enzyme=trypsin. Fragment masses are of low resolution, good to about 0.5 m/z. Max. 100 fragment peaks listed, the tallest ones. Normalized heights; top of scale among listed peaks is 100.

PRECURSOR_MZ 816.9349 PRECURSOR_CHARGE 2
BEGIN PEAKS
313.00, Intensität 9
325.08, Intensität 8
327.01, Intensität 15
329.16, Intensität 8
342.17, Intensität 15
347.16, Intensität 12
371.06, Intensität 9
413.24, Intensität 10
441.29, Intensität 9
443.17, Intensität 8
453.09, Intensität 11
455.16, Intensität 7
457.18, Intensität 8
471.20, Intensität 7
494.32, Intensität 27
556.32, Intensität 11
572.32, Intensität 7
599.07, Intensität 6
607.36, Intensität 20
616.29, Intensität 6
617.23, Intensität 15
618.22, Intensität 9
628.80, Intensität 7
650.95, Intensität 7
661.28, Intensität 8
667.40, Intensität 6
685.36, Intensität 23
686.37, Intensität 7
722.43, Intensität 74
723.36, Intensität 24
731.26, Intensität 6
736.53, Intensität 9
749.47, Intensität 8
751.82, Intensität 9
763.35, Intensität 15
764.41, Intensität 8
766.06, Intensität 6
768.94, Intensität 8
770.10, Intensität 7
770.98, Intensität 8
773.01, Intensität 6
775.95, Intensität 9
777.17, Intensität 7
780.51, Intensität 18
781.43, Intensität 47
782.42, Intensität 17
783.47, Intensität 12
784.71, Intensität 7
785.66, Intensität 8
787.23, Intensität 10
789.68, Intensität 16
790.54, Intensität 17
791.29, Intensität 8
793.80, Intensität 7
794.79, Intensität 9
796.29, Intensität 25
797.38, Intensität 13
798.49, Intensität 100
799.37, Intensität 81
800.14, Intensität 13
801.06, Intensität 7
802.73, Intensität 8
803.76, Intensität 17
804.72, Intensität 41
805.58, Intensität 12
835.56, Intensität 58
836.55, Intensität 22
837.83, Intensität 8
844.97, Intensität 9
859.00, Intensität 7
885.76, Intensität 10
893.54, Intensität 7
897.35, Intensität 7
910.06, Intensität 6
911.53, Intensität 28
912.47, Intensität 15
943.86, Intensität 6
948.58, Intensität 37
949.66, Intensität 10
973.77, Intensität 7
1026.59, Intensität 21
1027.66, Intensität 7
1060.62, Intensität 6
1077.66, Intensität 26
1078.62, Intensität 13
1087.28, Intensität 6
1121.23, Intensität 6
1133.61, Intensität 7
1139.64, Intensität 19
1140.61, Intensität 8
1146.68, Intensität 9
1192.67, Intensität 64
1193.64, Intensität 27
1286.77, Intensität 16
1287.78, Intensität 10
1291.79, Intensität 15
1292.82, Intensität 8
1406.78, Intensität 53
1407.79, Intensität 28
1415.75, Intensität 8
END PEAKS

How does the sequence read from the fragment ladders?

For the precursor at m/z 816.9349 in charge state 2+, the neutral mass is 1631.855 Da.

From the C-terminus, the y series, with water plus one proton (19.018) as its origin:
y(n) 347.16: +328.14 = residues left unassigned
y(n) 494.32: +147.16 = F
y(n) 607.36: +113.04 = L/I
y(n) 722.43: +115.07 = D
y(n) 835.56: +113.13 = L/I
y(n) 948.58: +113.02 = L/I
y(n) 1077.66: +129.08 = E
y(n) 1192.67: +115.01 = D
y(n) 1291.79: +99.12 = V
y(n) 1406.78: +114.99 = D
Beyond the last y ion, up to the whole peptide (MH+): 226.08 = a gap (could be E + P, or L/I + L/I, in either order)

b fragments, read from the N-terminus, starting with one proton (1.007):
b(n) 342.17: +341.16 = residues left unassigned
b(n) 441.29: +99.12 = V
b(n) 556.32: +115.03 = D
b(n) 685.36: +129.04 = E
b(n) 798.49: +113.13 = L/I
b(n) 911.53: +113.04 = L/I
b(n) 1026.59: +115.06 = D
b(n) 1139.64: +113.05 = L/I
b(n) 1286.77: +147.13 = F
b(n) 1415.75: +128.98 = E
From the end of the b ladder to the whole peptide (MH+, less water): 199.10 = a gap (could be A + K/Q, in either order)

The steps fix (226.08 Da)DVDELLDLFE(199.10 Da), where a mass stands for residues that they leave open. Mass does not tell L from I, so L stands for either.

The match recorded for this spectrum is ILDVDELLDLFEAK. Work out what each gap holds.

Gap 226.08 -> IL (226.168)
Gap 199.10 -> AK (199.132)
The peptide's calculated mass is 1631.866 Da.

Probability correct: 99%
Annotated peaks:
m/z 347.16: y3+
m/z 494.32: y4+
m/z 607.36: y5+
m/z 722.43: y6+
m/z 835.56: y7+
m/z 948.58: y8+
m/z 1077.66: y9+
m/z 1192.67: y10+
m/z 1291.79: y11+
m/z 1406.78: y12+
m/z 342.17: b3+
m/z 441.29: b4+
m/z 556.32: b5+
m/z 685.36: b6+
m/z 798.49: b7+
m/z 911.53: b8+
m/z 1026.59: b9+
m/z 1139.64: b10+
m/z 1286.77: b11+
m/z 1415.75: b12+
m/z 329.16: y3-H2O+
m/z 1060.62: y9-NH3+
m/z 667.40: b6-H2O+
m/z 780.51: b7-H2O+
m/z 893.54: b8-H2O+
m/z 413.24: a4+
m/z 686.37: b6+ 13C
m/z 723.36: y6+ 13C
m/z 836.55: y7+ 13C
m/z 912.47: b8+ 13C
m/z 949.66: y8+ 13C
m/z 1027.66: b9+ 13C
m/z 1078.62: y9+ 13C
m/z 1140.61: b10+ 13C
m/z 1193.64: y10+ 13C
m/z 1287.78: b11+ 13C
m/z 1292.82: y11+ 13C
m/z 1407.79: y12+ 13C